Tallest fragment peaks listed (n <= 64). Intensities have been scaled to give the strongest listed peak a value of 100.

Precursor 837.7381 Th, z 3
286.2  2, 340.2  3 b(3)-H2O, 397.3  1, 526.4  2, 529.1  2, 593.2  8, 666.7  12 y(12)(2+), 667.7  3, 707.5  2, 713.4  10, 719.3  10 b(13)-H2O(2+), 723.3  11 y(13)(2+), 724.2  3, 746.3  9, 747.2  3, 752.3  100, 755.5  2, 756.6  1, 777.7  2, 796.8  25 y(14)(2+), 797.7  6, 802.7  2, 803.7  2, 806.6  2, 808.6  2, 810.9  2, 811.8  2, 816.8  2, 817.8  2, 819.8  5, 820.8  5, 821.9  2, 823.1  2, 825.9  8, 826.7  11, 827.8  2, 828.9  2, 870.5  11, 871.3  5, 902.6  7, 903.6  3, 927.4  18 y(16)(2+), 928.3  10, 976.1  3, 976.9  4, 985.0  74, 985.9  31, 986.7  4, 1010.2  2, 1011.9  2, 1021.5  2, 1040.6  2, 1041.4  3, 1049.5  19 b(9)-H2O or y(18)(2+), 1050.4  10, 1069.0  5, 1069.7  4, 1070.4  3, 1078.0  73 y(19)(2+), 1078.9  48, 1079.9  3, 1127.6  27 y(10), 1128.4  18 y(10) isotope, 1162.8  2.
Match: EEVGEDNFFLFGAFAHEVANLR
Confidence: strong
Modifications: none | Formula: C115H163N29O35 | Precursor mass error: +2.3 ppm | Backbone bonds with an ion: 6 of 21 | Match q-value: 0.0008 | Organism: Selaginella moellendorffii | Precursor neutral mass: 2510.192 Da | Order not shown by the fragments: E1-V3, G4-D6, N7-F8, F11-G12, A13-R22

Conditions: Origin (species): Selaginella moellendorffii. The sample: run type: fraction series; material: green tissue; extract: native protein extract, size exclusion chromatography; fraction: SEC fraction 23. The enzyme used for digestion was trypsin. Spectra were acquired on Orbitrap Fusion Lumos. MS2 resolution: low (0.5 m/z tolerance).